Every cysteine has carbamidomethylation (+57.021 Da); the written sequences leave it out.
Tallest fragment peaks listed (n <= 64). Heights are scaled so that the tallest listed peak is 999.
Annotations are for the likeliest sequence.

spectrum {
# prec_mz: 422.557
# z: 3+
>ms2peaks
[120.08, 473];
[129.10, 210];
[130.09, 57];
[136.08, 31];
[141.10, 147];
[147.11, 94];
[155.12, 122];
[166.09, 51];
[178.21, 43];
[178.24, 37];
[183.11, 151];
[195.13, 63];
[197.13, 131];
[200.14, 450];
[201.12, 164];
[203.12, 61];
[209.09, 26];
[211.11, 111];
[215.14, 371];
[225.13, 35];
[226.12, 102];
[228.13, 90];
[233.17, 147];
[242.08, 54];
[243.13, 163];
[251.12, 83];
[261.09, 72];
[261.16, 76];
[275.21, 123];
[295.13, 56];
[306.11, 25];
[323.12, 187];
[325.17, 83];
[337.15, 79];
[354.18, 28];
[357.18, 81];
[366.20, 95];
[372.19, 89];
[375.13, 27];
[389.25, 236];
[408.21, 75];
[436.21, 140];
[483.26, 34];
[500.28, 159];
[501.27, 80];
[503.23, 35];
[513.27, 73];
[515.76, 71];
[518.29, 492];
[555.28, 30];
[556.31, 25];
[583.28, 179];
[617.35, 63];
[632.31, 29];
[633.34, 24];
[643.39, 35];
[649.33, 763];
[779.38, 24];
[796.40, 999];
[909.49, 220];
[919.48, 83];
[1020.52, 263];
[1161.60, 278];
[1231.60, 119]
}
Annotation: 147.11 = y1 +K | 275.21 = y2 +K | 389.25 = y3 +N | 195.13 = y3(2+) | 518.29 = y4 +E | 649.33 = y5 +M | 325.17 = y5(2+) | 796.40 = y6 +F | 909.49 = y7 +L | 228.13 = b2 +NL | 357.18 = b3 +E | 129.10 = y1-H2O | 130.09 = y1-NH3 | 500.28 = y4-H2O | 632.31 = y5-NH3 | 779.38 = y6-NH3 | 1020.52 = y8-H2O | 211.11 = b2-NH3 | 200.14 = a2 | 215.14 = internal LE-CO | 225.13 = internal LE-H2O | 233.17 = internal LF-CO | 243.13 = internal LE | 261.09 = internal ME | 261.16 = internal LF | 354.18 = internal ENK-H2O | 372.19 = internal ENK | 375.13 = internal MEN | 503.23 = internal MENK | 120.08 = Imm-F
Best hit: NLELFMENKK
Conf.: 99%
Modifications: none | Formula: C56H92N14O17S | Calculated mass: 1264.6486 Da | Bond coverage: 8 of 9 | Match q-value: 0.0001 | Neutral mass: 1264.649 Da | Stretches of unproven order: N1-L2

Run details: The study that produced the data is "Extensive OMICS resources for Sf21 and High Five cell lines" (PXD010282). Species in the dataset: Spodoptera frugiperda and Trichoplusia ni. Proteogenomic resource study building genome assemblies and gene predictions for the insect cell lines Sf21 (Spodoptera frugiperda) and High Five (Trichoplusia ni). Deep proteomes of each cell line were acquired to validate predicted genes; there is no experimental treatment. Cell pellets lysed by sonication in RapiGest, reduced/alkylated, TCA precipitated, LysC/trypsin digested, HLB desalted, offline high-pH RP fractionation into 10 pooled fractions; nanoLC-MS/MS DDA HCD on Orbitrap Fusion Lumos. Experimental condition: strain: High Five; material: cells; extract: tryptic peptides, high pH reversed-phase prefractionated; method: MaxQuant Andromeda peak list, HCD FTMS. The proteins were cleaved with trypsin. The peak lists were processed by MaxQuant, which moves fragments of known charge to their 1+ m/z.